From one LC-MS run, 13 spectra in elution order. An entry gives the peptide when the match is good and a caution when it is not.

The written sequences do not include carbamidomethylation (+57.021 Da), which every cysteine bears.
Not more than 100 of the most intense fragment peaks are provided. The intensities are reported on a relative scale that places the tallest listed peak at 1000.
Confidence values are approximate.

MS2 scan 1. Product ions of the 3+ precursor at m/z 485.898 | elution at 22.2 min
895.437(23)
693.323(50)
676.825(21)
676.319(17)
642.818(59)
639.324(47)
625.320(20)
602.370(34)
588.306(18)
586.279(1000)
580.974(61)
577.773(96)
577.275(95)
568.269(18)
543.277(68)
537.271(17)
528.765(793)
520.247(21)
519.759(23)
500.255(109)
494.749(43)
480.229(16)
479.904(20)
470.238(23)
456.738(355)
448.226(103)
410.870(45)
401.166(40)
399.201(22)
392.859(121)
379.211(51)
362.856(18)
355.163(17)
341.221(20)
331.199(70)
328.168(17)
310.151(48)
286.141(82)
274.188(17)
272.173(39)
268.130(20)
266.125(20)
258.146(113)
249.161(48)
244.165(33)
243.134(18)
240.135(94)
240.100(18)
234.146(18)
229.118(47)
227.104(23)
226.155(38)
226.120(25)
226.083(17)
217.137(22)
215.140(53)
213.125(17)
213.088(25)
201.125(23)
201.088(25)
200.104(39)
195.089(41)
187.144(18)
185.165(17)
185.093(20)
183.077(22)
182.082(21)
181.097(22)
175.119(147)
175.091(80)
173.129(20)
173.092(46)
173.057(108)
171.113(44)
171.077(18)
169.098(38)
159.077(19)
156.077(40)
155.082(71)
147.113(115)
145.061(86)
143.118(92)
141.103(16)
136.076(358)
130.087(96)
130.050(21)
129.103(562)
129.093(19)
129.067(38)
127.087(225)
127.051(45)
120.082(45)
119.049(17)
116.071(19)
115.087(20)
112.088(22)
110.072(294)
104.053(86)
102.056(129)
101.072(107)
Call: QAAQQAMQEAHDK, probability 85% / other, probability 15%
Ions assigned: 101.072 (a1), 102.056 (imm(E)), 104.053 (imm(M)), 110.072 (imm(H)), 129.103 (y1-H2O), 130.087 (y1-NH3), 147.113 (y1), 183.077 (b2-NH3), 200.104 (b2), 227.104 (y4-NH3^2), 355.163 (y6-H2O^2), 399.201 (b4), 470.238 (y4)

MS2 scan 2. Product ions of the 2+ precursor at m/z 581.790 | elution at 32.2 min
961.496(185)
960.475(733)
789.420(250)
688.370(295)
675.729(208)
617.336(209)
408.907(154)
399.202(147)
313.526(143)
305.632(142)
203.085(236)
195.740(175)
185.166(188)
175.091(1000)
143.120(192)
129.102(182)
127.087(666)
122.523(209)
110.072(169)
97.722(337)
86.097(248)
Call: AMGNTAQNSIR, probability 90%
Ions assigned: 86.097 (imm(L/I)), 175.091 (a2), 203.085 (b2), 617.336 (y5), 688.370 (y6), 789.420 (y7), 960.475 (y9)

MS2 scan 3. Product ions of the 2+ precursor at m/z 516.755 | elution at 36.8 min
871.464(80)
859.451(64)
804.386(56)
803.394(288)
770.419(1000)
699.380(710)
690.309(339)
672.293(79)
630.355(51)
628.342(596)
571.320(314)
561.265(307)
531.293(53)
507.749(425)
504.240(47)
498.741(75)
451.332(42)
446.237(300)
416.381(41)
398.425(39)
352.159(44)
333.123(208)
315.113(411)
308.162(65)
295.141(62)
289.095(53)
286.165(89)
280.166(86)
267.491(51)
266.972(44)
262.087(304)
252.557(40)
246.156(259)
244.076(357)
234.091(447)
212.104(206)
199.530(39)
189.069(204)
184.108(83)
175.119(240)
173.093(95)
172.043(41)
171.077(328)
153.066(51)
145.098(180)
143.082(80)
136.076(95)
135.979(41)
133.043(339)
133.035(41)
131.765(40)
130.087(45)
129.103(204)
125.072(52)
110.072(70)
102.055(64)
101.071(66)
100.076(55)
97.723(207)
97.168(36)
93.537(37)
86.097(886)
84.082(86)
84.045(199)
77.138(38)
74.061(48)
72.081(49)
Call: QTLEDAEAR, probability 95%
Ions assigned: 74.061 (imm(T)), 84.045 (imm(E-H2O)), 86.097 (imm(L/I)), 101.071 (a1), 102.055 (imm(E)), 175.119 (y1), 212.104 (b2-H2O), 246.156 (y2), 446.237 (y4), 507.749 (precursor-H2O^2), 561.265 (y5), 672.293 (y6-H2O), 690.309 (y6), 803.394 (y7)
Likely co-fragmented peptide: CTAAGPGLER (2+, m/z 516.25): 262.087 (b2), 333.123 (b3), 571.320 (y5), 628.342 (y6), 699.380 (y7), 770.419 (y8), 871.464 (y9)

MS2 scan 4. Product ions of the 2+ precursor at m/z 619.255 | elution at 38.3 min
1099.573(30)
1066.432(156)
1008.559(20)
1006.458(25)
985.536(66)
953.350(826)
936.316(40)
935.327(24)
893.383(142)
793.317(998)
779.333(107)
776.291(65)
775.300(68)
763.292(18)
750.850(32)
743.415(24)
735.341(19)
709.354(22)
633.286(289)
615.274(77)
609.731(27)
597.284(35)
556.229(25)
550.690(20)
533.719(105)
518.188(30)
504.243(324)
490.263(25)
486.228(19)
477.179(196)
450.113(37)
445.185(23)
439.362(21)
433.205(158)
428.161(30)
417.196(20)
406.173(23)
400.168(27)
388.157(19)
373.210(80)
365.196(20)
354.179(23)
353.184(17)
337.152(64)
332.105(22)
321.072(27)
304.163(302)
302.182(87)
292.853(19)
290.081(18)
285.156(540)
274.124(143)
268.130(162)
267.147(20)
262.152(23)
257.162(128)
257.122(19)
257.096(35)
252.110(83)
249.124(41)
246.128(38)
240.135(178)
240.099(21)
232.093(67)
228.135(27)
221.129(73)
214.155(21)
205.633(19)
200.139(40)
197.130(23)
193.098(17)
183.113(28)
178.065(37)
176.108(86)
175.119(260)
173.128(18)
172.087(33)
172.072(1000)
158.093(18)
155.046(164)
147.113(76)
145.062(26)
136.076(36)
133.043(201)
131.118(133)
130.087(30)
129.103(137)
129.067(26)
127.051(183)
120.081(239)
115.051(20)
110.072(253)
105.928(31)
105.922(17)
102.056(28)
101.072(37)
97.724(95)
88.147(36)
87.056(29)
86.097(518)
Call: GNLCCEAEER, probability 99%
Ions assigned: 86.097 (imm(L/I)), 87.056 (imm(N)), 102.056 (imm(E)), 133.043 (imm(C(cam))), 155.046 (b2-NH3), 158.093 (y1-NH3), 172.072 (b2), 175.119 (y1), 200.139 (internal-NL-CO), 228.135 (internal-NL), 246.128 (internal-LC-CO), 257.162 (a3), 267.147 (b3-H2O), 268.130 (b3-NH3), 274.124 (internal-LC), 285.156 (b3), 290.081 (internal-CE), 304.163 (y2), 321.072 (internal-CC), 388.157 (y6-H2O^2), 417.196 (a4), 428.161 (b4-NH3), 433.205 (y3), 445.185 (b4), 450.113 (internal-CCE), 477.179 (y7^2), 486.228 (y4-H2O), 504.243 (y4), 533.719 (y8^2), 615.274 (y5-H2O), 633.286 (y5), 775.300 (y6-H2O), 776.291 (y6-NH3), 793.317 (y6), 936.316 (y7-NH3), 953.350 (y7), 1066.432 (y8)

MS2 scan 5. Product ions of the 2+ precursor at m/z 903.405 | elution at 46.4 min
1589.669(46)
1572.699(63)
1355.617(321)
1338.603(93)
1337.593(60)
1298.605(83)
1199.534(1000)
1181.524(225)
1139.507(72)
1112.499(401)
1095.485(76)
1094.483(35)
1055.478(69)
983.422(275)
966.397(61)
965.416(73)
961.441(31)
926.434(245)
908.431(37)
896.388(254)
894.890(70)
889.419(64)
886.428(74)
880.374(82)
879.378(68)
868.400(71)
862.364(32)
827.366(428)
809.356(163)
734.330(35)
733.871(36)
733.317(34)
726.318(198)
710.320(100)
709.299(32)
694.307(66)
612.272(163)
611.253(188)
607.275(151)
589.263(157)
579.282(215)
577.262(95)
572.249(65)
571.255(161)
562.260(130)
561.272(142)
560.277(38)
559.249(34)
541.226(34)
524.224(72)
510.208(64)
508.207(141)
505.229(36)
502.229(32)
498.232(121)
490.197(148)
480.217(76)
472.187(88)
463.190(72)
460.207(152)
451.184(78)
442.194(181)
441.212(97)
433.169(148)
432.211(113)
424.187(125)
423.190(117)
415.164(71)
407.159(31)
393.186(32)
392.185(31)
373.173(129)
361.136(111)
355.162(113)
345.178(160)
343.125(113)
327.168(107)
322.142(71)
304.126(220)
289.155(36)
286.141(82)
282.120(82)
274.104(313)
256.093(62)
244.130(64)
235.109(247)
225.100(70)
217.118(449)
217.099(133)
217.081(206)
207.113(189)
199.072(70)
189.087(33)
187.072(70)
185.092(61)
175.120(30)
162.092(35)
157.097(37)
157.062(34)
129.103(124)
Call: FSSGEVLNFMSTDTDR, probability 60% / FSSEGVLNFMSTDTDR, probability 30%
Ions assigned, taking the likeliest candidate: 175.120 (y1), 207.113 (a2), 217.099 (b2-H2O), 235.109 (b2), 256.093 (internal-SGE-H2O), 274.104 (internal-SGE), 286.141 (internal-GEV), 322.142 (b3), 361.136 (internal-SSGE), 373.173 (internal-SGEV), 490.197 (b5-H2O), 508.207 (b5), 579.282 (a6), 589.263 (b6-H2O), 607.275 (b6), 694.307 (y6), 734.330 (y13-NH3^2), 894.890 (precursor-NH3^2), 1095.485 (b10-NH3), 1181.524 (b11-H2O), 1298.605 (y11)

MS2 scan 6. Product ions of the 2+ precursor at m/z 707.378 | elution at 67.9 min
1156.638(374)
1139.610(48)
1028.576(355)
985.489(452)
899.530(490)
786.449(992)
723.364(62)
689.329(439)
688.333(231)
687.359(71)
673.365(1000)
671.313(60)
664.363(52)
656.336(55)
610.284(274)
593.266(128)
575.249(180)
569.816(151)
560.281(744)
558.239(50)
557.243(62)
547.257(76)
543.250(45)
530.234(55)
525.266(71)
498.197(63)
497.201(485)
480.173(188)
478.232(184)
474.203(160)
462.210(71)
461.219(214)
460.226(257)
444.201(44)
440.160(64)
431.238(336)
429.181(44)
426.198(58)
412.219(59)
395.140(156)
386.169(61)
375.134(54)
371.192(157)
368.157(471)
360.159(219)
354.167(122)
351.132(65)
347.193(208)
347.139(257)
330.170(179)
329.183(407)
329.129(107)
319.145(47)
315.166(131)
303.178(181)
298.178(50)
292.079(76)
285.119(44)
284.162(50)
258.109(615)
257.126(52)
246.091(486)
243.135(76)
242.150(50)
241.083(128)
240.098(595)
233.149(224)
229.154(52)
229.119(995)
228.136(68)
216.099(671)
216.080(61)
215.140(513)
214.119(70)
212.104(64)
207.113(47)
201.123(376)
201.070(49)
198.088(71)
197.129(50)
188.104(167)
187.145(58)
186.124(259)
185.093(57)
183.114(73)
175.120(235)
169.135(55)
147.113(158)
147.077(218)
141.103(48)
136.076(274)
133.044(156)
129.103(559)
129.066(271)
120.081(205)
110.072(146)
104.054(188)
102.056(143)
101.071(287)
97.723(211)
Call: EQQELLLEQQR, probability 99%
Ions assigned: 101.071 (imm(Q)), 102.056 (a1), 175.120 (y1), 240.098 (b2-H2O), 241.083 (b2-NH3), 258.109 (b2), 303.178 (y2), 368.157 (b3-H2O), 371.192 (internal-QEL), 386.169 (b3), 431.238 (y3), 497.201 (b4-H2O), 543.250 (y4-NH3), 560.281 (y4), 569.816 (y9-H2O^2), 610.284 (b5-H2O), 656.336 (y5-NH3), 673.365 (y5), 723.364 (b6-H2O), 786.449 (y6), 899.530 (y7), 1028.576 (y8), 1139.610 (y9-NH3), 1156.638 (y9)

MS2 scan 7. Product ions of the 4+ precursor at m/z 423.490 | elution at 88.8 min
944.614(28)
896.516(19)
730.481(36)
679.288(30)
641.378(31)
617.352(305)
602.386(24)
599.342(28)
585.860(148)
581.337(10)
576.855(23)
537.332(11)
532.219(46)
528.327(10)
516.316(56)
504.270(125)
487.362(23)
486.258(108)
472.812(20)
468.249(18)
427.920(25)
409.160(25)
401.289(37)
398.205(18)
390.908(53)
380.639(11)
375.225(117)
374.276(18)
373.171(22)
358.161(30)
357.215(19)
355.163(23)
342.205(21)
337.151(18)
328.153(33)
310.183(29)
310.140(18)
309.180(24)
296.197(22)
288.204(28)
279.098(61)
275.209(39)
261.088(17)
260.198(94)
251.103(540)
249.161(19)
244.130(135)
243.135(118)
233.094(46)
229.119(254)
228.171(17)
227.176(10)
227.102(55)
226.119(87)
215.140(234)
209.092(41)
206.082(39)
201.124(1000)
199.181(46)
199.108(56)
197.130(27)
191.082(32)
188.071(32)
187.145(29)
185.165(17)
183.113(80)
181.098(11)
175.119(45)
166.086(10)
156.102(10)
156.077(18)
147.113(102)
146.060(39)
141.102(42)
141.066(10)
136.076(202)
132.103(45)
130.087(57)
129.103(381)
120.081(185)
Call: DYLEPETIKDLVKK, probability 99%
Ions assigned: 129.103 (y1-H2O), 130.087 (y1-NH3), 136.076 (imm(Y)), 147.113 (y1), 251.103 (a2), 261.088 (b2-H2O), 275.209 (y2), 279.098 (b2), 310.140 (internal-PET-H2O), 328.153 (internal-PET), 357.215 (internal-IKD), 374.276 (y3), 390.908 (y10^3), 472.812 (y8^2), 487.362 (y4), 528.327 (y9-H2O^2), 537.332 (y9^2), 576.855 (y10-H2O^2), 585.860 (y10^2), 602.386 (y5), 641.378 (y11-H2O^2), 730.481 (y6), 944.614 (y8)
Likely co-fragmented peptide: EVIEDIK (2+, m/z 423.24): 229.119 (b2), 260.198 (y2), 342.205 (b3), 375.225 (y3), 504.270 (y4), 617.352 (y5)

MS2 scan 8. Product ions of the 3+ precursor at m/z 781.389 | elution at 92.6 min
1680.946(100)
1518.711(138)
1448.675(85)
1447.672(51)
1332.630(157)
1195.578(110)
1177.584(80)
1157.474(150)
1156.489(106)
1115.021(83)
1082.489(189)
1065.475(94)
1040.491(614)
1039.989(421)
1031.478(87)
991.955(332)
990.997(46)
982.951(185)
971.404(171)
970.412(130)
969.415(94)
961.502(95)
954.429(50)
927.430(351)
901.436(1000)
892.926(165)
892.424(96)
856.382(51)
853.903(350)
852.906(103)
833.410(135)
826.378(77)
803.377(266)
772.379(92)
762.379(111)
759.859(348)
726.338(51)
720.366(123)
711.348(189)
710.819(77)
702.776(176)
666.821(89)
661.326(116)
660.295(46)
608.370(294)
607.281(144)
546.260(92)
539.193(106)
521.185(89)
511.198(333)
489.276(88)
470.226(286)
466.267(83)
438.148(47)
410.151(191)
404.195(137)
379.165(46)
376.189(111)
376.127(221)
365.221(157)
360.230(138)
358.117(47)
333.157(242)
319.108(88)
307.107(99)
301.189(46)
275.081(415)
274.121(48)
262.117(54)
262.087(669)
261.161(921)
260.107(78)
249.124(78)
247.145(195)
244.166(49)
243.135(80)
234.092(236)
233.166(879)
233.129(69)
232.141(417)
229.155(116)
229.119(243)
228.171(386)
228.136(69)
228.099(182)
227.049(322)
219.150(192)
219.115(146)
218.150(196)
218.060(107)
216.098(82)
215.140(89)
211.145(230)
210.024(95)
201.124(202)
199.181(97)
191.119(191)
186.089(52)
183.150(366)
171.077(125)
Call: IFVEFTSPDETDKATSNLDGR, probability 90%
Ions assigned: 232.141 (y2), 233.166 (a2), 261.161 (b2), 301.189 (internal-KAT), 360.230 (b3), 376.189 (internal-FVE), 489.276 (b4), 661.326 (y6), 759.859 (y14^2), 762.379 (y7), 803.377 (y15^2), 833.410 (y8), 853.903 (y16^2), 927.430 (y17^2), 961.502 (y9), 982.951 (y18-H2O^2), 991.955 (y18^2), 1115.021 (y20^2), 1177.584 (y11), 1518.711 (y14)

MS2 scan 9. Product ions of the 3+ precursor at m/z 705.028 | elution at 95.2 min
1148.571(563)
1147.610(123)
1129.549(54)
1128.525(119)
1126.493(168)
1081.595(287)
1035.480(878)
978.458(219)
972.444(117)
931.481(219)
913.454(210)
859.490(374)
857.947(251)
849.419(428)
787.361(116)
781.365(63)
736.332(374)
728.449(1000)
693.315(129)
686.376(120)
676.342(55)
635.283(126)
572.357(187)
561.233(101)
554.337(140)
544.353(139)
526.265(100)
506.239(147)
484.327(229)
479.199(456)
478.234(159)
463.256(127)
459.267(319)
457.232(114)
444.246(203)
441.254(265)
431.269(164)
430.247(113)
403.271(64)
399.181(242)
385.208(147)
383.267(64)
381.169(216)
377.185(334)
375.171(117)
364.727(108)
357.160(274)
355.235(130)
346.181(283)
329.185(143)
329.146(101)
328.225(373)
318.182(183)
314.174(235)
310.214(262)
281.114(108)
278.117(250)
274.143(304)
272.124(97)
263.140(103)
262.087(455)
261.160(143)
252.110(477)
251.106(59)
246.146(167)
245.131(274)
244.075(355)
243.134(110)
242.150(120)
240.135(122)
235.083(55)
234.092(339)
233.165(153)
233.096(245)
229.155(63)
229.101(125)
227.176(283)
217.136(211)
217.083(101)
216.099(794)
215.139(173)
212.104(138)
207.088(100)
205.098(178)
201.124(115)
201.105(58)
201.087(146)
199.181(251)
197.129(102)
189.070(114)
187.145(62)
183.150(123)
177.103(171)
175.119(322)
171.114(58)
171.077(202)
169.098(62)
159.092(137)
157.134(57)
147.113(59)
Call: HNFPIGDESEKMPFPVIR, probability 90%
Ions assigned: 175.119 (y1), 235.083 (b2-NH3), 252.110 (b2), 310.214 (internal-PVI), 364.727 (y6^2), 381.169 (b3-H2O), 399.181 (b3), 430.247 (y7^2), 441.254 (internal-PFPV), 479.199 (b4-NH3), 484.327 (y4), 554.337 (internal-PFPVI), 693.315 (b12^2), 728.449 (y6), 781.365 (b7), 857.947 (y15^2), 859.490 (y7), 931.481 (y16^2), 1126.493 (b10)
Likely co-fragmented peptide: CTLGEITEAMER (2+, m/z 705.33): 262.087 (b2), 375.171 (b3), 506.239 (y4), 561.233 (b5), 635.283 (y5), 736.332 (y6), 849.419 (y7), 978.458 (y8), 1035.480 (y9), 1148.571 (y10)

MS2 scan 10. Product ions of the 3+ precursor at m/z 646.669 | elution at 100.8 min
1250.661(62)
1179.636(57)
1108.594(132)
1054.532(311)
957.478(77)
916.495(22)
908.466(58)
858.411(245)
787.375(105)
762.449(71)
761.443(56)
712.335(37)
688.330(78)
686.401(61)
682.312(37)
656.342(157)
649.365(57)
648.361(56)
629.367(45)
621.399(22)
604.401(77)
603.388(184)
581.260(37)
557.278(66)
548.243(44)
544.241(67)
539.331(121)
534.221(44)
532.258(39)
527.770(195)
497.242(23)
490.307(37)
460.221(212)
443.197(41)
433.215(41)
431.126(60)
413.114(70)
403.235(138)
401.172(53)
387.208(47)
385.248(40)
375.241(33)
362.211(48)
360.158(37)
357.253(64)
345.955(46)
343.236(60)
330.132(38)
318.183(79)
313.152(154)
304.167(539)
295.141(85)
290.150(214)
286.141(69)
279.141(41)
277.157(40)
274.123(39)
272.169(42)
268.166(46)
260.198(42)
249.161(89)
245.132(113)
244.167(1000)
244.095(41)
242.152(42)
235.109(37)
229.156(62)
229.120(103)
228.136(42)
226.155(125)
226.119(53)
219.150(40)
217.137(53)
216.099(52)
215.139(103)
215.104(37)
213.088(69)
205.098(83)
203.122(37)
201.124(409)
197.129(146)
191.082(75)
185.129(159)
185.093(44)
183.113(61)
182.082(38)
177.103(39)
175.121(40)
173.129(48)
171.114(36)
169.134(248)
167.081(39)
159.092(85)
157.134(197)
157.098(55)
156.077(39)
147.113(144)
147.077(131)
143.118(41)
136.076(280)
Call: DLPSQFPVPVASRPQGDQ, probability 90%
Ions assigned: 147.077 (y1), 201.124 (a2), 229.120 (b2), 244.095 (y2-H2O), 527.770 (y10^2), 544.241 (y5), 688.330 (b6), 787.375 (y7), 858.411 (y8), 957.478 (y9), 1054.532 (y10), 1250.661 (y12)

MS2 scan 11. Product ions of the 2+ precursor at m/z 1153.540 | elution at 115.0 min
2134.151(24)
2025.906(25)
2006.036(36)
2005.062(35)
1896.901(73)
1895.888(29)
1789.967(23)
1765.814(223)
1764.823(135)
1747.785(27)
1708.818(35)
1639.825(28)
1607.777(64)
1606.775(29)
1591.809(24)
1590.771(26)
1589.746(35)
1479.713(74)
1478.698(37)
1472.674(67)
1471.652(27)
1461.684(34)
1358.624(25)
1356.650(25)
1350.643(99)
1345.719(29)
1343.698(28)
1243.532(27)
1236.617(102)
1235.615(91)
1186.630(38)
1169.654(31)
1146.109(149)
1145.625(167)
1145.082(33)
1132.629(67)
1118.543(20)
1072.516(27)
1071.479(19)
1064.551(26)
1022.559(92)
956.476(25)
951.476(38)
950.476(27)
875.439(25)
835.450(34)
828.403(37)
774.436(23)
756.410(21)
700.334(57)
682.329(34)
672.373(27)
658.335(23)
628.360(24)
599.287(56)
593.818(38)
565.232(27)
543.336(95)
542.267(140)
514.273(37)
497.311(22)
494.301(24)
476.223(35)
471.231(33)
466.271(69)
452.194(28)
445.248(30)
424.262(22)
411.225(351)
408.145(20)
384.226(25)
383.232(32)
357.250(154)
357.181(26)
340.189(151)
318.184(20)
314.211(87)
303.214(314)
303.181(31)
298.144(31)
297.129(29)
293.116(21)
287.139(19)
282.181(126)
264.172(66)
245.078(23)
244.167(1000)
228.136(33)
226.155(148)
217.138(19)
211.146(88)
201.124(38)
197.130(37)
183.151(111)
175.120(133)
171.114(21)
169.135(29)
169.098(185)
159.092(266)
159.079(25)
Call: APIEMGTQQDGDIDYEWLPK, probability 99%
Ions assigned: 159.092 (imm(W)), 169.098 (b2), 183.151 (internal-PI-CO), 211.146 (internal-PI), 226.155 (y2-H2O), 244.167 (y2), 264.172 (b3-H2O), 282.181 (b3), 287.139 (internal-GTQ), 293.116 (internal-YE), 340.189 (internal-PIE), 357.250 (y3), 383.232 (a4), 408.145 (internal-DYE), 411.225 (b4), 471.231 (internal-PIEM), 514.273 (a5), 542.267 (b5), 543.336 (y4), 599.287 (b6), 672.373 (y5), 682.329 (b7-H2O), 700.334 (b7), 828.403 (b8), 835.450 (y6), 950.476 (y7), 1071.479 (b10), 1235.615 (y10), 1236.617 (y10 M+1), 1243.532 (b12), 1350.643 (y11), 1461.684 (y12-NH3), 1471.652 (b14), 1478.698 (y12), 1589.746 (y13-NH3), 1606.775 (y13), 1747.785 (y15-NH3), 1764.823 (y15), 1765.814 (y15 M+1), 1895.888 (y16)

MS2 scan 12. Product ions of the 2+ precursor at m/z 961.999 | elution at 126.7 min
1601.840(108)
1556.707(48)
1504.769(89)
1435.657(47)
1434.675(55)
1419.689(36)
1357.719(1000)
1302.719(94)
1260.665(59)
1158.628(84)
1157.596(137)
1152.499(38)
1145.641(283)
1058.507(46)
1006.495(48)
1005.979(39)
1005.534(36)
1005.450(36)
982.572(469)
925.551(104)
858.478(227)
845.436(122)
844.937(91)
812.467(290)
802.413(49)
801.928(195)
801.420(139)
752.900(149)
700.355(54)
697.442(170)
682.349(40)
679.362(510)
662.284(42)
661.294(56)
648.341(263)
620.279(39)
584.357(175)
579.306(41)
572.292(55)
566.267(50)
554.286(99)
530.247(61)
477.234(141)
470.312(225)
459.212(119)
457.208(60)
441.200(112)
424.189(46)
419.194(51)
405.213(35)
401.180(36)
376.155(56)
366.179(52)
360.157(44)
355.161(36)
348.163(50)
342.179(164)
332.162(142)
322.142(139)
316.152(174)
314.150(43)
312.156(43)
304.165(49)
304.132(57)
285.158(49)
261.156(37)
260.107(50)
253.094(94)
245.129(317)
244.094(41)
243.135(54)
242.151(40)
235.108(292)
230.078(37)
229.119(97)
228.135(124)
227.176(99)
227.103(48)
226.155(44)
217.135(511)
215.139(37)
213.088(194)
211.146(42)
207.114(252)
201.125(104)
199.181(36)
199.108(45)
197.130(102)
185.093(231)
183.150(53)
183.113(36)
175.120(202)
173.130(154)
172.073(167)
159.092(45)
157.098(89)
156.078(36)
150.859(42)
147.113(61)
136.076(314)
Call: SFSPFPDYGIDINPVVR, probability 90%
Ions assigned: 136.076 (imm(Y)), 157.098 (internal-SP-CO), 175.120 (y1), 185.093 (internal-SP), 197.130 (internal-PV), 201.125 (internal-ID-CO), 207.114 (a2), 213.088 (internal-PD), 217.135 (internal-PF-CO), 228.135 (internal-IN), 229.119 (internal-ID), 235.108 (b2), 245.129 (internal-PF), 304.132 (b3-H2O), 314.150 (internal-FSP-H2O), 322.142 (b3), 332.162 (internal-FSP), 360.157 (internal-FPD), 376.155 (internal-PDY), 401.180 (b4-H2O), 419.194 (b4), 457.208 (internal-PFPD), 470.312 (y4), 566.267 (b5), 584.357 (y5), 620.279 (internal-PFPDY), 679.362 (y12^2), 697.442 (y6), 752.900 (y13^2), 801.420 (y14^2), 801.928 (y14^2 M+1), 812.467 (y7), 844.937 (y15^2), 845.436 (y15^2 M+1), 925.551 (y8), 982.572 (y9), 1145.641 (y10), 1260.665 (y11), 1357.719 (y12), 1435.657 (b13-H2O), 1504.769 (y13), 1601.840 (y14)

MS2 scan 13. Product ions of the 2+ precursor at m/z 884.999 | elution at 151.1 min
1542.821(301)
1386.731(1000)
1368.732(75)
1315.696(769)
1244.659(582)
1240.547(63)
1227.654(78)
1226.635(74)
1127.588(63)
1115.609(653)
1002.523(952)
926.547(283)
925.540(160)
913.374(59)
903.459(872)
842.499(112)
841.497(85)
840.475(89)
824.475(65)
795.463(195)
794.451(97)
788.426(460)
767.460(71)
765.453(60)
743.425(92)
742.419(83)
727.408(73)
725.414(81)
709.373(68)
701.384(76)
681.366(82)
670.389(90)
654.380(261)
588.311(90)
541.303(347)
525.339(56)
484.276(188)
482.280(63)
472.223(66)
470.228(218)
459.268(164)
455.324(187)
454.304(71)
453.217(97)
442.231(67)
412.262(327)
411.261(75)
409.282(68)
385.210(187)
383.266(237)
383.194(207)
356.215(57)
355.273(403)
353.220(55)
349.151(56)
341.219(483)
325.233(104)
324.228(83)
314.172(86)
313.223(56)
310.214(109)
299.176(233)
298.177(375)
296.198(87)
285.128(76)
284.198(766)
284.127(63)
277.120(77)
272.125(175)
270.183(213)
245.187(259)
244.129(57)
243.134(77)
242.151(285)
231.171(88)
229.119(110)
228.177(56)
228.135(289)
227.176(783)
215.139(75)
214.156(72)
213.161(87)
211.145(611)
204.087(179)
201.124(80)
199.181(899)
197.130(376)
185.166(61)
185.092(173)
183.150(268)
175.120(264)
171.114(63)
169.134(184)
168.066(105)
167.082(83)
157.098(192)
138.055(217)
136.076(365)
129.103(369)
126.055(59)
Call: LIGVAAELVDSLENAVR, probability 99%
Ions assigned: 129.103 (internal-GV-CO), 157.098 (internal-GV), 171.114 (internal-IG), 175.120 (y1), 185.166 (internal-LV-CO), 199.181 (a2), 201.124 (internal-SL), 213.161 (internal-LV), 215.139 (internal-EL-CO), 227.176 (b2), 228.135 (internal-GVA), 228.177 (b2 M+1), 242.151 (internal-VAA), 243.134 (internal-EL), 270.183 (internal-IGV), 272.125 (internal-AAE), 284.198 (b3), 314.172 (internal-AEL), 341.219 (internal-IGVA), 355.273 (a4), 383.266 (b4), 385.210 (internal-AAEL), 454.304 (b5), 459.268 (y4), 525.339 (b6), 588.311 (y5), 654.380 (b7), 767.460 (b8), 788.426 (y7), 903.459 (y8), 1002.523 (y9), 1115.609 (y10), 1226.635 (y11-H2O), 1244.659 (y11), 1315.696 (y12), 1368.732 (y13-H2O), 1386.731 (y13), 1542.821 (y15)

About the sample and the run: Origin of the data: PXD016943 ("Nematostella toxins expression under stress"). The sample is from Nematostella vectensis. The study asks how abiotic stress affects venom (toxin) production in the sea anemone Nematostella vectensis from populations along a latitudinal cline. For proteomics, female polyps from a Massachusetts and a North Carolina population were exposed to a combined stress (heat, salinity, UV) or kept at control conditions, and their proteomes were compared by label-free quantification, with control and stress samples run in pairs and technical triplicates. Peptides were generated by digestion with trypsin. Peptides were fragmented with HCD and the spectra were recorded on Q Exactive.